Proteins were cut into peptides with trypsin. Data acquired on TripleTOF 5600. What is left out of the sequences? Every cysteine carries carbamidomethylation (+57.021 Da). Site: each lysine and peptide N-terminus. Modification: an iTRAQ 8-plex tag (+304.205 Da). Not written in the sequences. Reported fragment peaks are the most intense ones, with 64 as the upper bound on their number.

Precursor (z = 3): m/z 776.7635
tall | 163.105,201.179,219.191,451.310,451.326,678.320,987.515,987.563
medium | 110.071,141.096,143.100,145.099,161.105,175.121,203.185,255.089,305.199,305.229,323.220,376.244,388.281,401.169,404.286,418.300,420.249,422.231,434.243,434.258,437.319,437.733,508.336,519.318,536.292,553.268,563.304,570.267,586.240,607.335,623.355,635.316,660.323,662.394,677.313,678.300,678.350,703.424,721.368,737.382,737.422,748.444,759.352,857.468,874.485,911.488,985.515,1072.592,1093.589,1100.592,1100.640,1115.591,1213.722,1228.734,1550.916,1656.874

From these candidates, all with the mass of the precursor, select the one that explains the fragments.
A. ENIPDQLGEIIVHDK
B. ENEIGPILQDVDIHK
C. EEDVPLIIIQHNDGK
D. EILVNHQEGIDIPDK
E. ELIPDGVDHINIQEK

It's C: EEDVPLIIIQHNDGK. Counting the matched b and y ions gives 2 for A, 2 for B, 13 for C, 2 for D and 2 for E.

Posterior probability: 99%
Annotated peaks: y1 (451.326), y2 (508.336), y3 (623.355), y4 (737.422), y5 (874.485), y5++ (437.733), y7 (1115.591), b1 (434.258), b2 (563.304), b3 (678.320), b6 (987.515), b7 (1100.592), b8 (1213.722), y6-NH3 (985.515), y9-H2O++ (662.394), b3-H2O (660.323), Imm-H (110.071)